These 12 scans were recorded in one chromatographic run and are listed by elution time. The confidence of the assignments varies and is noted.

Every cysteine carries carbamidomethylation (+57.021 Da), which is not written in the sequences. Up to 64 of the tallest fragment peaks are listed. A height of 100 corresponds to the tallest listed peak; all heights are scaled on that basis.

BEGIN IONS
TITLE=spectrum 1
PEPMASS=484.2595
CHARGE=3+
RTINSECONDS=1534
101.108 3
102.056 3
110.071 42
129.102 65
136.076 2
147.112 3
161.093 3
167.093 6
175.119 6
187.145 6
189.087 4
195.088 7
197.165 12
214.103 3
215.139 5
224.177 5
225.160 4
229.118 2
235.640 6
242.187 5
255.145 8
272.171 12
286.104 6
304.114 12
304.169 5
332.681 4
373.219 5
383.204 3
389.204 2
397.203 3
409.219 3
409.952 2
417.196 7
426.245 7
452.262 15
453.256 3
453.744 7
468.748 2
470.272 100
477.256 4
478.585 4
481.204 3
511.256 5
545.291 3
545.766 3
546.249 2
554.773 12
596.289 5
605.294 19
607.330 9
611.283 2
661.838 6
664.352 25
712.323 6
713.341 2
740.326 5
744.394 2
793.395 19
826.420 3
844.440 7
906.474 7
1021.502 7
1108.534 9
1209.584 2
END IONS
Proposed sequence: no peptide assigned

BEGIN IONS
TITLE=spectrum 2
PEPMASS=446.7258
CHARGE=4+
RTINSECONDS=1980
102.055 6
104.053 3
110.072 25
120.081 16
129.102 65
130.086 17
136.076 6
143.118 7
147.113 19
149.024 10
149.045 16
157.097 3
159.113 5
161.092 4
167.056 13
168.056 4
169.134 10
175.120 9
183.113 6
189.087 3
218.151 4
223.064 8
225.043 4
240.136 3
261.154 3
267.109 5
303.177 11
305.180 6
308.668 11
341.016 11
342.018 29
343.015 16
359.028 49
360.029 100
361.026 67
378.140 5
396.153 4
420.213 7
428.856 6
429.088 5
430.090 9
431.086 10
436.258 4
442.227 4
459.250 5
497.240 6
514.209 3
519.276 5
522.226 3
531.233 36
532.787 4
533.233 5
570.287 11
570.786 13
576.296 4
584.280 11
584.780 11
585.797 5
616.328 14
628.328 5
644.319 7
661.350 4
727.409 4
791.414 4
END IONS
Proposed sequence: RMGADLKEEHPVDSAK as its M+1 isotope
Chance of being right: 99%
Calculated mass: 1781.8730 Da
Explained intensity: 37%
Fragment annotation: imm. E at 102.055, imm. M at 104.053, imm. H at 110.072, y1-H2O at 129.102, y1-NH3 at 130.086, y1 at 147.113, y2 at 218.151, y3 at 305.180, y6++ at 308.668, int. EEH-H2O at 378.140, int. EEH at 396.153, y4 at 420.213, y9-H2O++ at 497.240, b5-NH3 at 514.209, y5 at 519.276, b5 at 531.233, y10++ at 570.287, y10++ M+1 at 570.786, b10++ at 584.280, b10++ M+1 at 584.780, y6 at 616.328, b6 at 644.319

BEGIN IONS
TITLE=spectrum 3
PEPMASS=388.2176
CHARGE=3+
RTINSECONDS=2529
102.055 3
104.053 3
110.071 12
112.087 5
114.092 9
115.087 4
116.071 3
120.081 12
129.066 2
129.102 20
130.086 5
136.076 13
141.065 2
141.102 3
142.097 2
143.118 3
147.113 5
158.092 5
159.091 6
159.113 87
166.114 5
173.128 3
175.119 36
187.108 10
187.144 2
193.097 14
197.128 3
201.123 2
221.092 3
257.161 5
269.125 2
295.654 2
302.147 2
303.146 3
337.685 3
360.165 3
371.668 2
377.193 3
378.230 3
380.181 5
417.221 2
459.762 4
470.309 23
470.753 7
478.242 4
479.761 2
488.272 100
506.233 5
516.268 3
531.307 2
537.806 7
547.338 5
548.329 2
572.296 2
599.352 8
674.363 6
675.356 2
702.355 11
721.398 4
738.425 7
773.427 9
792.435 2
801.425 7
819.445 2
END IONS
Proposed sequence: SVGYREPVVR as its M+1 isotope
Chance of being right: 99%
Calculated mass: 1160.6302 Da
Explained intensity: 64%
Fragment annotation: imm. E at 102.055, imm. R-NH3 at 112.087, imm. Y at 136.076, y1-NH3 at 158.092, a2 at 159.113, y1 at 175.119, b2 at 187.108, int. GY-CO at 193.097, int. PV at 197.128, int. GY at 221.092, y2-NH3 at 257.161, int. GYR at 377.193, y6++ at 378.230, y7++ at 459.762, y4 at 470.309, y8-NH3++ at 479.761, y8++ at 488.272, int. GYRE at 506.233, y9++ at 537.806, y5 at 599.352, y6-NH3 at 738.425

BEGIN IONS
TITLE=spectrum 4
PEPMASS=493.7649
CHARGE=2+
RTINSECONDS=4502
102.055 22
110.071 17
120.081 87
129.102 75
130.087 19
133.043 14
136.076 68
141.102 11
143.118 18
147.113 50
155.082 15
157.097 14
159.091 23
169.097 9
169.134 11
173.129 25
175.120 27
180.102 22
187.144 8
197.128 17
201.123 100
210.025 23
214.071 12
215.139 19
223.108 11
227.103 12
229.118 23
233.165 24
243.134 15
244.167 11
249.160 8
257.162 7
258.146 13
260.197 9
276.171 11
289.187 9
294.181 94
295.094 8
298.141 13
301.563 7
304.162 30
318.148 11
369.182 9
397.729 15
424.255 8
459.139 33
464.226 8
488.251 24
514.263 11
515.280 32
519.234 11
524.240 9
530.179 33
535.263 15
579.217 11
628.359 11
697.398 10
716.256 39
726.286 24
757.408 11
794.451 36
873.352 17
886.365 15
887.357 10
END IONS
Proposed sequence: DLEIPEAAK as its M+1 isotope
Chance of being right: 75%
Fragment annotation: imm. E at 102.055, y1-H2O at 129.102, y1-NH3 at 130.087, y1 at 147.113, a2 at 201.123, b2 at 229.118, y5++ at 258.146, y3 at 289.187, y5 at 515.280, y6 at 628.359, y7 at 757.408

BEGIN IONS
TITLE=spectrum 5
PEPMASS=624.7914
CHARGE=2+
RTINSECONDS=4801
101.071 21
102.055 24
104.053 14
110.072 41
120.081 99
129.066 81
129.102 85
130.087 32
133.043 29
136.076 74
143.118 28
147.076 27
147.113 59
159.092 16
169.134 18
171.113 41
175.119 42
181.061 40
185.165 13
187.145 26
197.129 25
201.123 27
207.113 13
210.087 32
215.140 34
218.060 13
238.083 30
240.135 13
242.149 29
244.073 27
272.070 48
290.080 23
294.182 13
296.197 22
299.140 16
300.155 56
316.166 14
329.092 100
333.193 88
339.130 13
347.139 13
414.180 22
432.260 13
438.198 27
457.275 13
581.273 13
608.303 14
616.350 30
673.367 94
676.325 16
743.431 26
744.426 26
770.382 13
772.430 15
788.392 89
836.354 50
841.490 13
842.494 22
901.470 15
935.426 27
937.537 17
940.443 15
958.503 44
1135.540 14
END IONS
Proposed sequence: ECGLDGPSVWK as its M+1 isotope
Chance of being right: 99%
Calculated mass: 1246.5652 Da
Explained intensity: 39%
Fragment annotation: a1 at 102.055, y1-H2O at 129.102, y1-NH3 at 130.087, imm. C(cam) at 133.043, y1 at 147.113, imm. W at 159.092, b2-H2O at 272.070, b2 at 290.080, y2-NH3 at 316.166, b3-H2O at 329.092, y2 at 333.193, y3 at 432.260, y5 at 616.350, y6 at 673.367, y7-H2O at 770.382, y7 at 788.392, y8 at 901.470, y9 at 958.503

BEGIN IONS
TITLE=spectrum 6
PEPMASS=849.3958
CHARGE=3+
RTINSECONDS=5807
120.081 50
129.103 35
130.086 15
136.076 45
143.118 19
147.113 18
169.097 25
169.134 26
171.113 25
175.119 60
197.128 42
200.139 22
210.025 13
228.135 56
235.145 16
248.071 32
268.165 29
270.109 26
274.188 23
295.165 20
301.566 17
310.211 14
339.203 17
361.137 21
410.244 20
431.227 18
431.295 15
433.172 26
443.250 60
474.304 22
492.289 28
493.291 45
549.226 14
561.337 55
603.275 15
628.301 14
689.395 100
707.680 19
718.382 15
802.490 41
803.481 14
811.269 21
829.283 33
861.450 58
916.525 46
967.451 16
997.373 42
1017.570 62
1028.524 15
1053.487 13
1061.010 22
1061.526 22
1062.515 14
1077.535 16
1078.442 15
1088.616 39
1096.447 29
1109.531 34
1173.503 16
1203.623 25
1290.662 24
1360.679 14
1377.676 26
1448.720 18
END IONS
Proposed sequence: SCFGM(ox)TEPAVASSDATNIQSSIVR as its M+2 isotope
Chance of being right: 99%
Calculated mass: 2543.1632 Da
Explained intensity: 55%
Fragment annotation: imm. F at 120.081, int. AV-CO at 143.118, int. PA at 169.097, int. AV at 171.113, y1 at 175.119, int. NI-CO at 200.139, int. NI at 228.135, b2 at 248.071, int. PAV at 268.165, y2 at 274.188, int. PAVA at 339.203, int. ASSD at 361.137, y4 at 474.304, y5 at 561.337, y6 at 689.395, y7 at 802.490, b7-H2O at 811.269, b7 at 829.283, y8 at 916.525, b9 at 997.373, y9 at 1017.570, b10-H2O at 1078.442, y10 at 1088.616, b10 at 1096.447, y11 at 1203.623, y12 at 1290.662, y13-NH3 at 1360.679, y13 at 1377.676, y14 at 1448.720

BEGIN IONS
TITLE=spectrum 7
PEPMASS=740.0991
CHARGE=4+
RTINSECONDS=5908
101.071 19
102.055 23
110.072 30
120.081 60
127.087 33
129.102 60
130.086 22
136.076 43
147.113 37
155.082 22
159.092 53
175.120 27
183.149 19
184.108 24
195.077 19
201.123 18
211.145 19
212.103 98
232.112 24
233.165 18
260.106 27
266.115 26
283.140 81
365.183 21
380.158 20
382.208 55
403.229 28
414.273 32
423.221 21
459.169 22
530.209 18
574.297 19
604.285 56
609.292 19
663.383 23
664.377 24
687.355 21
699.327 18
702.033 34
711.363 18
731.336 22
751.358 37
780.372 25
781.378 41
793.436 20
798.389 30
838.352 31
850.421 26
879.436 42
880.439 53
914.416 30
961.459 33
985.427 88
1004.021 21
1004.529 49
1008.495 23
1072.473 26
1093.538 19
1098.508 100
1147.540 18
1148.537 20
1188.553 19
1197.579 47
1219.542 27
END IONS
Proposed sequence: GPN(deam)GAALGVAAQHSQCFAAWYSHCPGLK as its M+1 isotope
Chance of being right: 60%
Lower-ranked matches: GPNGAALGVAAQHSQCFAAWYSHCPGLK as its M+2 isotope, probability 25%
Deamidation and a 13C precursor both add about 1 Da.
Fragment annotation for the leading candidate: imm. Q at 101.071, imm. H at 110.072, imm. F at 120.081, a2 at 127.087, y1-H2O at 129.102, y1-NH3 at 130.086, imm. Y at 136.076, y1 at 147.113, b2 at 155.082, imm. W at 159.092, b5-H2O at 380.158, y4 at 414.273, y5 at 574.297, y6 at 711.363, y7-H2O at 780.372, y7-NH3 at 781.378, y7 at 798.389, b11 at 880.439, y8 at 961.459, b12 at 1008.495, y9 at 1147.540, y9 M+1 at 1148.537

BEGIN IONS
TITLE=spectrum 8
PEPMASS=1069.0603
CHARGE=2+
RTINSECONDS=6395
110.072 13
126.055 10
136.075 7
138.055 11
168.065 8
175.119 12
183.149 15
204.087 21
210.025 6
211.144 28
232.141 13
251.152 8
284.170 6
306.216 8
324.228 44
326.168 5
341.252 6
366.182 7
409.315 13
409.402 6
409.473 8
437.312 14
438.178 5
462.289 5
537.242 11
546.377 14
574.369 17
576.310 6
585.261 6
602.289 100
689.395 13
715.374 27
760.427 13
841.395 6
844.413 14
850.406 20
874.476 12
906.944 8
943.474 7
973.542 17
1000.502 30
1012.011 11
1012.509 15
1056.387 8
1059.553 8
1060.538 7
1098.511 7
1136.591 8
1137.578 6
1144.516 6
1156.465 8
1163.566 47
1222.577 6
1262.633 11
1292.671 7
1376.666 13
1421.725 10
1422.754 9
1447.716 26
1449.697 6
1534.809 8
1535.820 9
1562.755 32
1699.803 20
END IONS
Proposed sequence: LPIIHDANVYGVEIPGSEGR as its M+1 isotope
Chance of being right: 99%
Calculated mass: 2135.1011 Da
Explained intensity: 79%
Fragment annotation: imm. H at 110.072, imm. Y at 136.075, y1 at 175.119, a2 at 183.149, b2 at 211.144, y2 at 232.141, int. IH at 251.152, b3-H2O at 306.216, b3 at 324.228, a4 at 409.315, b4 at 437.312, a5 at 546.377, b5 at 574.369, int. PIIHD at 576.310, y6-NH3 at 585.261, y6 at 602.289, b6 at 689.395, y7 at 715.374, b7 at 760.427, y16-H2O++ at 841.395, y8 at 844.413, y16++ at 850.406, b8 at 874.476, y17++ at 906.944, y9 at 943.474, b9 at 973.542, y10 at 1000.502, y19++ at 1012.011, y19++ M+1 at 1012.509, precursor-H2O++ at 1059.553, b10 at 1136.591, y11 at 1163.566, y12 at 1262.633, y13 at 1376.666, b13 at 1421.725, y14 at 1447.716, b14 at 1534.809, b14 M+1 at 1535.820, y15 at 1562.755, y16 at 1699.803

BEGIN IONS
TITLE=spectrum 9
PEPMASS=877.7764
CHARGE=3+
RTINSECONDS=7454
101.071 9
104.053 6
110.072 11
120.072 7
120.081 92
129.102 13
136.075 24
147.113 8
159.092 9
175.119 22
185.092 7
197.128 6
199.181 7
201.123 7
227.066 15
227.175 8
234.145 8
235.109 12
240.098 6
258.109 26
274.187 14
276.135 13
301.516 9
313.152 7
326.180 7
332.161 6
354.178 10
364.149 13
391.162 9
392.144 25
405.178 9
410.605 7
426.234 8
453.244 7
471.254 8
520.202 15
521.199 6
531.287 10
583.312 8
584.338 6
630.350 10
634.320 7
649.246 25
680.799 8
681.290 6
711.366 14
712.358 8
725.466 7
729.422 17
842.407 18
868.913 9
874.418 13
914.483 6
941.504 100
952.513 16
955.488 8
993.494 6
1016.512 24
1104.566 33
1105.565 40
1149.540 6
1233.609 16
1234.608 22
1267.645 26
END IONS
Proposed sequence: GGGSIVIVSSQGGYTPSQLMGAYSVSK as its M+1 isotope
Chance of being right: 90%
Calculated mass: 2629.3058 Da
Explained intensity: 19%
Fragment annotation: imm. Q at 101.071, imm. M at 104.053, y1-H2O at 129.102, imm. Y at 136.075, y1 at 147.113, y2 at 234.145, b5-H2O at 354.178, b6-H2O at 453.244, b6 at 471.254, y5 at 583.312, b7 at 584.338, y12++ at 634.320, y7 at 711.366, y8 at 842.407, y9 at 955.488, y12 at 1267.645

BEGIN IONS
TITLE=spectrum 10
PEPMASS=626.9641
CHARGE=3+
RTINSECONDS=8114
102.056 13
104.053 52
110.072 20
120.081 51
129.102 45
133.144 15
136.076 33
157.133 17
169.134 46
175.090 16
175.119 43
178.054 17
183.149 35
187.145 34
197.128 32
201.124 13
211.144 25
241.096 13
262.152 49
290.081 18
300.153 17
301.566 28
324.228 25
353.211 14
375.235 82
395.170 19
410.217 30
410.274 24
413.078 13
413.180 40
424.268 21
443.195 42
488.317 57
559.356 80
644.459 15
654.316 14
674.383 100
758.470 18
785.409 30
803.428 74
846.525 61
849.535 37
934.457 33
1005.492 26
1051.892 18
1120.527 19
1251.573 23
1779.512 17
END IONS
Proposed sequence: GGGSTAPVMDAMEDAILSR as its M+1 isotope
Chance of being right: 99%
Calculated mass: 1876.8659 Da
Explained intensity: 57%
Fragment annotation: imm. E at 102.056, imm. M at 104.053, int. PV-CO at 169.134, y1 at 175.119, int. PV at 197.128, int. LS at 201.124, b4-H2O at 241.096, y2 at 262.152, int. DAI at 300.153, y3 at 375.235, b6-H2O at 413.180, int. PVMD at 443.195, y4 at 488.317, y5 at 559.356, y6 at 674.383, y7-H2O at 785.409, y7 at 803.428, y8 at 934.457, y9 at 1005.492, y10 at 1120.527, y11 at 1251.573

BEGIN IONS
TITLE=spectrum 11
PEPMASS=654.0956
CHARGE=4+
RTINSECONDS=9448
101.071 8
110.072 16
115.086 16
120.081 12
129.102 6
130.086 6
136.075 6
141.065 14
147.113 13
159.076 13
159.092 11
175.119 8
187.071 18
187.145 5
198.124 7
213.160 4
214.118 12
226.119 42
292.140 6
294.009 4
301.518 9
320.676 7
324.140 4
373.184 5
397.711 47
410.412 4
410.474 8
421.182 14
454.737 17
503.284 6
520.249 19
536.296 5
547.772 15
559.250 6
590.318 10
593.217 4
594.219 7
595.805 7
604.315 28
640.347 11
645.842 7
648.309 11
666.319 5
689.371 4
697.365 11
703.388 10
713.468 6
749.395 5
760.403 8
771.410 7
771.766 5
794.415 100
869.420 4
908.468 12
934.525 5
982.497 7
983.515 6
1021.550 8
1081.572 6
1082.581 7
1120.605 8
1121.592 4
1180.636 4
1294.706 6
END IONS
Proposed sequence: ADPQFGEVLHWLVVNIPGHEVQK as its M+1 isotope
Chance of being right: 98%
Calculated mass: 2611.3547 Da
Explained intensity: 62%
Fragment annotation: imm. Q at 101.071, imm. H at 110.072, imm. F at 120.081, y1-H2O at 129.102, y1-NH3 at 130.086, y1 at 147.113, a2 at 159.076, imm. W at 159.092, b2 at 187.071, int. PQ-CO at 198.124, int. VL at 213.160, y5+++ at 214.118, int. PQ at 226.119, int. PGH at 292.140, y5++ at 320.676, y7++ at 397.711, int. PGHE at 421.182, y4 at 503.284, int. PGHEV at 520.249, int. VLHW at 536.296, b10++ at 547.772, b5 at 559.250, y5 at 640.347, int. PGHEVQ at 648.309, y6 at 697.365, y7 at 794.415, y16++ at 934.525, y9 at 1021.550, y10 at 1120.605

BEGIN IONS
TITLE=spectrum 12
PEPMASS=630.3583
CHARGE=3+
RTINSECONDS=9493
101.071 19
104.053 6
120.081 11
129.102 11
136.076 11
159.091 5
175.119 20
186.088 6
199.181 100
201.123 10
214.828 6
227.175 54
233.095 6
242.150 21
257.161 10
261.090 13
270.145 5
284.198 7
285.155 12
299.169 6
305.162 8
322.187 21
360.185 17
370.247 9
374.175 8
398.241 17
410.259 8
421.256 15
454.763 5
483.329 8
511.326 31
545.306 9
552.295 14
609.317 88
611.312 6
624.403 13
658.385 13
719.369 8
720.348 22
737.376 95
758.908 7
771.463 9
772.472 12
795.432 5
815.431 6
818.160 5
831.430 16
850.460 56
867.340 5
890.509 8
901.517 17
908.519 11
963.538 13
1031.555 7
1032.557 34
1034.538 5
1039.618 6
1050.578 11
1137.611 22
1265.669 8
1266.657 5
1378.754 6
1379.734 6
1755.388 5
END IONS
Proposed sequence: unidentified

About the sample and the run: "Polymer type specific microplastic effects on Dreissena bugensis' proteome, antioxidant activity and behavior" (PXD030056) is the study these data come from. The analysed material came from Dreissena rostriformis bugensis. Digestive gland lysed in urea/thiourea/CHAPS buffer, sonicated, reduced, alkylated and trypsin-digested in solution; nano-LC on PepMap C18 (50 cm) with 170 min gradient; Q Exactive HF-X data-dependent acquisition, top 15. Sample details: material: digestive gland. The enzyme used for digestion was trypsin. Instrument: Q Exactive HF-X.